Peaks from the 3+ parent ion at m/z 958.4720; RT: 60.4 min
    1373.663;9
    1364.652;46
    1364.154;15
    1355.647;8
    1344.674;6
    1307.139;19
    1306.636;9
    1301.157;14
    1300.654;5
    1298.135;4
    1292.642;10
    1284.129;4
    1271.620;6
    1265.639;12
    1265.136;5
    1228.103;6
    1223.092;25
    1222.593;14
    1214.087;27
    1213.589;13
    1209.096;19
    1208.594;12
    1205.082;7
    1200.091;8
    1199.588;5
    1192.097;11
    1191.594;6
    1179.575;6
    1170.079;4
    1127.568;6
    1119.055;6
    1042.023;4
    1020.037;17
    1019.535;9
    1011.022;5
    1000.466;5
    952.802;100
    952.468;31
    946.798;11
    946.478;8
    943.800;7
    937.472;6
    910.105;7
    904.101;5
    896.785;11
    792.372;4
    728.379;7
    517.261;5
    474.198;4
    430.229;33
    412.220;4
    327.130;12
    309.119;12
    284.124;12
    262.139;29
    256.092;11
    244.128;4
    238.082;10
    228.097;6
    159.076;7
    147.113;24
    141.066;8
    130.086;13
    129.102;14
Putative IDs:
1. [Carbamidomethyl]-ESAFQSEPRISESLVRHASTSSPADK (0.30)
2. E[Carbamidomethyl]SAFQSEPRISESLVRHASTSSPADK (0.10)
The doubt is over which residue is modified.
Precursor neutral mass: 2872.394 Da
Assignments for the first candidate: 147.113 y1, 262.139 y2, 430.229 y4, 517.261 y5, 792.372 y8, 1000.466 y10, 728.379 y14++, 1019.535 y19++, 1127.568 y21++, 1191.594 y22++, 1265.136 y23++, 1300.654 y24++, 937.472 b16++, 1222.593 b22++, 1306.636 b24++, 1364.154 b25++, 129.102 y1-H2O, 130.086 y1-NH3, 244.128 y2-H2O, 412.220 y4-H2O, 1011.022 y19-NH3++, 1119.055 y21-NH3++, 256.092 b2-H2O, 327.130 b3-H2O, 474.198 b4-H2O, 1170.079 b21-H2O++, 1213.589 b22-H2O++, 1214.087 b22-NH3++, 1355.647 b25-NH3++, 159.076 a1, 952.468 parent-H2O+++, 952.802 parent-NH3+++, 284.124 internal PAD, 1020.037 y19++ iso1, 1192.097 y22++ iso1, 1223.092 b22++ iso1, 1265.639 y23++ iso1, 1301.157 y24++ iso1, 1307.139 b24++ iso1, 1364.652 b25++ iso1

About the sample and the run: The sample was digested using trypsin. Fragmentation: HCD; instrument: Orbitrap Exploris 480.